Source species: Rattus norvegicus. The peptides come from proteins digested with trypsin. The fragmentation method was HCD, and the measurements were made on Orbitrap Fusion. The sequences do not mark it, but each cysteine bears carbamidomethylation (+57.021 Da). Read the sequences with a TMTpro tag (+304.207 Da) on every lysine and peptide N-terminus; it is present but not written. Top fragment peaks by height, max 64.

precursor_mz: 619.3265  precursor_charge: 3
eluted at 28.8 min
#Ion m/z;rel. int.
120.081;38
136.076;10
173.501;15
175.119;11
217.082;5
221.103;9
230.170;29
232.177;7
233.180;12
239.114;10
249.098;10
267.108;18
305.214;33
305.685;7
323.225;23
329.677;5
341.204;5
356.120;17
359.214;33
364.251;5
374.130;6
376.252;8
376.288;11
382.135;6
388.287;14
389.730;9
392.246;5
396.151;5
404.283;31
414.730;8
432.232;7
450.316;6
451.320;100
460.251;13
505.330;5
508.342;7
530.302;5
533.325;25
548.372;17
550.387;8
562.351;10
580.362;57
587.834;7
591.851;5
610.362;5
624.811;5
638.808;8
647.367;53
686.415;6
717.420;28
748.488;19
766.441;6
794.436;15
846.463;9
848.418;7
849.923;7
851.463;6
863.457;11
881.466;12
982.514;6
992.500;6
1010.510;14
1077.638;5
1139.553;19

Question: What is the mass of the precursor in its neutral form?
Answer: 1854.958 Da, where the mass equals 3 times (m/z − 1.00728).

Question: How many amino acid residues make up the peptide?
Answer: 10 residues long.

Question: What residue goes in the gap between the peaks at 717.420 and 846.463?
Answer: Here the gap is 129.043, a match for glutamate (E) with its residue mass of 129.043.

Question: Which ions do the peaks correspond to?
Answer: 451.32 y1, 580.36 y2, 717.42 y3, 359.21 y3++, 846.46 y4, 404.28 b1, 533.33 b2, 647.37 b3, 794.44 b4, 881.47 b5, 1010.51 b6, 1139.55 b7, 638.81 b8++, 562.35 y2-H2O, 414.73 y4-H2O++, 863.46 b5-H2O, 992.50 b6-H2O, 376.29 a1, 505.33 a2, 766.44 a4, 982.51 a6, 217.08 SE internal, 239.11 EH-CO internal, 249.10 EH-H2O internal, 267.11 EH internal, 396.15 EEH internal, 120.08 imm(F), 305.21 whole tag

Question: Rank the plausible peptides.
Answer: VENFSEEHEK, 0.99

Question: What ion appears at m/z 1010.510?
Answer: m/z 1010.510 corresponds to b6, i.e. the first 6 residues (VENFSE), charge 1+.